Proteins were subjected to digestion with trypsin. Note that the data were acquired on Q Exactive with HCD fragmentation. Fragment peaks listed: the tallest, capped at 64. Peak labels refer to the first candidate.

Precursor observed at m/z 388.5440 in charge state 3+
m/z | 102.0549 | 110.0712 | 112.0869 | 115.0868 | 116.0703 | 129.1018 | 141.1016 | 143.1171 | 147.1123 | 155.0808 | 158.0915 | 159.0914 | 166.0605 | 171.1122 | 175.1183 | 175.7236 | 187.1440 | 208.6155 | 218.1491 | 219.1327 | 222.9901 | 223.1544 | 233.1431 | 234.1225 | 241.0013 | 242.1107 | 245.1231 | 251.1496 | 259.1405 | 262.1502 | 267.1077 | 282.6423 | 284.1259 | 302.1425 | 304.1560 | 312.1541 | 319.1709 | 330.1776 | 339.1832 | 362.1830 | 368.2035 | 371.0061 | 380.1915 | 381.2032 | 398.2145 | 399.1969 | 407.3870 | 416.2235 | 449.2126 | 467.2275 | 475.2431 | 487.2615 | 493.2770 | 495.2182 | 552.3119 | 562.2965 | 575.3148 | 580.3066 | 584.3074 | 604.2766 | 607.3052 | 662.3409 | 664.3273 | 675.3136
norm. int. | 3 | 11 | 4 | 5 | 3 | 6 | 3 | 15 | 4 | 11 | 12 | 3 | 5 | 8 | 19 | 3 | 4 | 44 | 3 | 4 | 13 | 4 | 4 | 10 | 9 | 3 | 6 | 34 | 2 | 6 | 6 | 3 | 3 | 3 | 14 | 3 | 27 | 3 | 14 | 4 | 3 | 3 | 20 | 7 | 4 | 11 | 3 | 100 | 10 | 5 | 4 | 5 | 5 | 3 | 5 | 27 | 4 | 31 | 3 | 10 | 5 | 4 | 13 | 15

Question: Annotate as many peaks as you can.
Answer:
ion	m/z
y_1 +R	175.1183
y_2 +S	262.1502
y_3 +G	319.1709
y_4 +P	416.2235
y_4²⁺	208.6155
y_5 +A	487.2615
y_6 +P	584.3074
b_2 +LH	251.1496
b_3 +E	380.1915
b_4 +L	493.2770
b_5 +S	580.3066
b_6²⁺ +P	339.1832
y_1-NH3	158.0915
y_2-NH3	245.1231
y_3-NH3	302.1425
y_4-H2O	398.2145
y_4-NH3	399.1969
b_3-H2O	362.1830
b_5-H2O	562.2965
b_6-H2O²⁺	330.1776
a_2	223.1544
a_5	552.3119
int. PG	155.0808
int. PGS	242.1107
int. HE	267.1077
immonium E	102.0549
immonium H	110.0712
immonium R-NH3	112.0869

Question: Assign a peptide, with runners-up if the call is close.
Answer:
* LHELSPAPGSR [99%]

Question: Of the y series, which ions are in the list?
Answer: y1, y2, y3, y4, y5 and y6.

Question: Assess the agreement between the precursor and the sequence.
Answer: The calculated m/z equals 388.5438; accordingly, the error equals +0.6 ppm.

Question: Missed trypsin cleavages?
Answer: It has none.

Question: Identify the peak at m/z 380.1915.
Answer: The ion observed at m/z 380.1915 is b_3. It represents the first 3 residues (LHE), charge 1+.